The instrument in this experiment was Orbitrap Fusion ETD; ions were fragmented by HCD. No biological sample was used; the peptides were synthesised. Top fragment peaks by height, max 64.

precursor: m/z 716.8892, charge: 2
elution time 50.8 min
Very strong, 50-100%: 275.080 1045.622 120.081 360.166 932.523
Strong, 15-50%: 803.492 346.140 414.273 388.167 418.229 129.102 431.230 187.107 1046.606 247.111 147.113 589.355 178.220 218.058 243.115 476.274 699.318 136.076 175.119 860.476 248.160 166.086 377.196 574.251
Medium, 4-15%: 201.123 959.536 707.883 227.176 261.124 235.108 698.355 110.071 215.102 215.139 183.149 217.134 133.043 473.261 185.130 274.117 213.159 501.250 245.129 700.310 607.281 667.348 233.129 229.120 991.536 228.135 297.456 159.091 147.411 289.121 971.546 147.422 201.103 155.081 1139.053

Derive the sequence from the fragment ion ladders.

The precursor, m/z 716.8892 with charge state 2+, has neutral mass 1431.764 Da.

Starting from water plus a proton (19.018), the y series reads from the C-terminus:
y1 147.113: +128.095 = K
y2 248.160: +101.047 = T
y3 377.196: +129.036 = E
y4 476.274: +99.078 = V
y5 589.355: +113.081 = L/I
y7 803.492: +214.137 = perhaps L/I + T (order unknown)
y8 932.523: +129.031 = E
y9 1045.622: +113.099 = L/I
What is left from the last y ion to MH+: 387.15 = a stretch that the mass alone does not identify

b ladder, read from the N-terminal end, beginning with a proton (1.007):
b2 218.058: +217.051 = perhaps C(+57.02) + G (order unknown)
b3 275.080: +57.022 = G
b4 388.167: +113.087 = L/I
b5 501.250: +113.083 = L/I

Combined: {217.051}GLLE{214.137}LVETK. These steps give only the mass of each gap. Any L could be I.

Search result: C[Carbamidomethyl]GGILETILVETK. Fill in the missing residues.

Gap 217.051 -> C[Carbamidomethyl]G (217.052)
Gap 214.137 -> TI (214.132)
Total: 1431.764 Da calculated, 1431.764 Da from the precursor.

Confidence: 99%
Ions assigned: y1-H2O = 129.102, a1 = 133.043, y1 = 147.113, internal VE-CO = 201.123, internal LV = 213.159, internal TI = 215.139, b2 = 218.058, internal IL = 227.176, internal GGI = 228.135, internal VE = 229.120, y2 = 248.160, b3 = 275.080, y3-NH3 = 360.166, y3 = 377.196, b4 = 388.167, a5 = 473.261, y4 = 476.274, b5 = 501.250, y5 = 589.355, parent-H2O++ = 707.883, y7 = 803.492, y8 = 932.523, y9 = 1045.622